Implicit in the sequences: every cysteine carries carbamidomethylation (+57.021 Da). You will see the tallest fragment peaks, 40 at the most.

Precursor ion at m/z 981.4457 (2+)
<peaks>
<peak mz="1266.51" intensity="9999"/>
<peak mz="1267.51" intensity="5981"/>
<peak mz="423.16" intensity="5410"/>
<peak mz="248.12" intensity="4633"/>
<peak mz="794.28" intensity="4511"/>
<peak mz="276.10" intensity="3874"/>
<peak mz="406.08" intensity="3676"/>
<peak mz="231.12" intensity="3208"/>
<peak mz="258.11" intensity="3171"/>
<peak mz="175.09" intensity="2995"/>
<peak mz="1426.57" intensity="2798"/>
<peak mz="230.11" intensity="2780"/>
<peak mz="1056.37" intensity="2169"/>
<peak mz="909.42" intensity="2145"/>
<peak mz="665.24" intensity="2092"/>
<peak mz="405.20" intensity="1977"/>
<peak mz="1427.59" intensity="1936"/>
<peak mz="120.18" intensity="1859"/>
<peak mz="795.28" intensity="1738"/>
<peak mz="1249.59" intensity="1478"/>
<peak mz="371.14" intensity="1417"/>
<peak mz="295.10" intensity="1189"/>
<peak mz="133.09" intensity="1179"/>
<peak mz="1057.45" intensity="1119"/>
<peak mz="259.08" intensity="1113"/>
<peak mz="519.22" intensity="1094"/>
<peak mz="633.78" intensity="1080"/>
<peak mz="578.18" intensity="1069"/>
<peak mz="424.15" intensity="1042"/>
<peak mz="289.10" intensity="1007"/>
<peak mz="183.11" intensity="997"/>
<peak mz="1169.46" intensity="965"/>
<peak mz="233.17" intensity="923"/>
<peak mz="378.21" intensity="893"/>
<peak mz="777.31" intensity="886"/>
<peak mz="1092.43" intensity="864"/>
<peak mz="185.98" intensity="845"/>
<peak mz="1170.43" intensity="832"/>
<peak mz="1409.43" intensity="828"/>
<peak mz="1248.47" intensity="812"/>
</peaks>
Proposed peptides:
1. QFFLCPLFDESCKDR - 0.99
Molecular formula: C87H128N22O26S2
Calculated monoisotopic mass: 1960.8812 Da
Mass error: -2.2 ppm
Source protein: Insulin-degrading enzyme (IDE, P14735)
Position in protein: 167-181
Specificity: one end was not made by the enzyme
Peak assignments:
175.09: y1
578.18: y4
665.24: y5
794.28: y6
909.42: y7
1056.37: y8
1169.46: y9
1266.51: y10
633.78: y10^2
1426.57: y11
276.10: b2
423.16: b3
777.31: y6-NH3
1248.47: y10-H2O
1249.59: y10-NH3
258.11: b2-H2O
405.20: b3-H2O
406.08: b3-NH3
519.22: b4-NH3
248.12: a2
120.18: Imm-F
424.15: b3 iso1
795.28: y6 iso1
1057.45: y8 iso1
1170.43: y9 iso1
1267.51: y10 iso1
1427.59: y11 iso1

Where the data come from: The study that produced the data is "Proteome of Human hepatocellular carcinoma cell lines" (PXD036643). Origin (species): Homo sapiens. Experimental condition: run type: fraction series; strain: HCCLM3; material: cultured cells; health: hepatocellular carcinoma; medium: DMEM with 10% fetal bovine serum; extract: whole-cell lysate tryptic peptides, high-pH reversed-phase fractionated; fraction: 6. Peptides were produced with trypsin as the protease. These are HCD spectra acquired on Q Exactive HF. Low-resolution MS/MS; allow 0.5 m/z on fragment masses.